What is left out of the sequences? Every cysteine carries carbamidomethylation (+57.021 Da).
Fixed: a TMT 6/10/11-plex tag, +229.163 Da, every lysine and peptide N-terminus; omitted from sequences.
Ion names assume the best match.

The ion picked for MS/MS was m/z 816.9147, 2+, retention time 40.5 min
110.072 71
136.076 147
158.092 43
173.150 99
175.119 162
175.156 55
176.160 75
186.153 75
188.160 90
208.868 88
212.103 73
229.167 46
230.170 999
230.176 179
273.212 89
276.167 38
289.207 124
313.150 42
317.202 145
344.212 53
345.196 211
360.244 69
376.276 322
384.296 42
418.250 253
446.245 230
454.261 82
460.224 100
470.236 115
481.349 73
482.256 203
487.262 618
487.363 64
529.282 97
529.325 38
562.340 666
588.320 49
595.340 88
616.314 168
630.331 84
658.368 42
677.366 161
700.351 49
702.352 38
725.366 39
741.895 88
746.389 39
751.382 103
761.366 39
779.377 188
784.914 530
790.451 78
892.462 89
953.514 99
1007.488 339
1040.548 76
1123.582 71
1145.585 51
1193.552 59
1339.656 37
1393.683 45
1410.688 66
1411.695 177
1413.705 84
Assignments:
376.276,y1 +K
562.340,y3 +GE
677.366,y4 +D
790.451,y5 +I
953.514,y6 +Y
1040.548,y7 +S
317.202,b1 +S
446.245,b2 +E
1123.582,y8-CH4SO
529.282,b3-CH4SO
616.314,b4-CH4SO
779.377,b5-CH4SO
892.462,b6-CH4SO
1007.488,b7-CH4SO
1193.552,b9-CH4SO
289.207,a1
418.250,a2
784.914,precursor-CH4SO^2
136.076,immonium Y
230.170,intact tag
Ranking: {"SEM[+15.9949]SYIDGEK": "99%"}
Mass error: +1.8 ppm | Matched intensity: 55% | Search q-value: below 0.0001 | Species: Homo sapiens | Precursor neutral mass: 1631.815 Da

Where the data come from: This sample is of Homo sapiens origin. The sample: run type: fraction series; material: cells; fraction: 2. Digested with trypsin. The spectra come from Q Exactive HF, and fragmentation was by HCD.